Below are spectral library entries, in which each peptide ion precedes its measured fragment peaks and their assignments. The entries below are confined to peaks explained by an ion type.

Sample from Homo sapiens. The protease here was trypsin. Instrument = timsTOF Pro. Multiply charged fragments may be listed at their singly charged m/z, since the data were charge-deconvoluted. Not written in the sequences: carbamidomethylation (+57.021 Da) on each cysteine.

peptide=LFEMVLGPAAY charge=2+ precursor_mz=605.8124
- [233.164,987] <a2>
- [261.163,1290] <b2>
- [297.156,4458] <internal GPAA>
- [390.195,1588] <b3>
- [408.156,3994] <internal FEM>
- [421.208,2123] <y4>
- [478.228,6279] <y5>
- [521.248,2893] <b4>
- [591.314,6030] <y6>
- [620.313,9414] <b5>
- [790.422,10000] <b7>
- [958.507,4722] <b9>
Probability correct: 0.99

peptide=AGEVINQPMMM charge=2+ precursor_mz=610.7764
- [258.106,839] <b3>
- [281.094,1688] <y2>
- [329.182,1715] <a4>
- [339.166,750] <b4-18>
- [357.176,3115] <b4>
- [412.139,1512] <y3>
- [471.203,958] <internal NQPM>
- [509.191,10000] <y4>
- [567.271,1649] <b6-17>
- [584.306,3608] <b6>
- [637.246,759] <y5>
- [695.336,3535] <b7-17>
- [734.263,1014] <y6-17>
- [809.416,5562] <b8>
- [864.369,1497] <y7>
- [923.437,1403] <b9-17>
- [940.461,4314] <b9>
- [1071.493,1326] <b10>
Probability correct: 0.99

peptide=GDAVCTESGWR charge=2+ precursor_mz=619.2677
- [244.091,552] <b3>
- [315.165,950] <a4>
- [343.159,450] <b4>
- [418.220,638] <y3>
- [505.251,1759] <y4>
- [604.242,186] <b6>
- [616.277,210] <y5-18>
- [634.295,1874] <y5>
- [718.322,175] <y6-17>
- [735.345,4165] <y6>
- [877.362,334] <y7-18>
- [878.359,750] <y7-17>
- [895.374,10000] <y7>
- [994.443,683] <y8>
- [1065.476,325] <y9>
Probability correct: 0.99

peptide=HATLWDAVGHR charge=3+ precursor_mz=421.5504
- [209.104,303] <b2>
- [292.138,859] <b3-18>
- [310.149,1521] <b3>
- [352.169,1501] <y3-17>
- [362.673,368] <b6^2+>
- [369.198,10000] <y3>
- [398.189,489] <b7^2+>
- [405.219,2377] <b4-18>
- [423.238,3376] <b4>
- [451.237,455] <y4-17>
- [468.268,6128] <y4>
- [522.277,721] <y5-17>
- [539.305,7153] <y5>
- [609.317,901] <b5>
- [636.320,1285] <y6-18>
- [654.330,8989] <y6>
- [706.328,1444] <b6-18>
- [724.341,6138] <b6>
- [777.373,1124] <b7-18>
- [795.380,1782] <b7>
- [822.406,341] <y7-18>
- [840.412,1201] <y7>
Probability correct: 0.99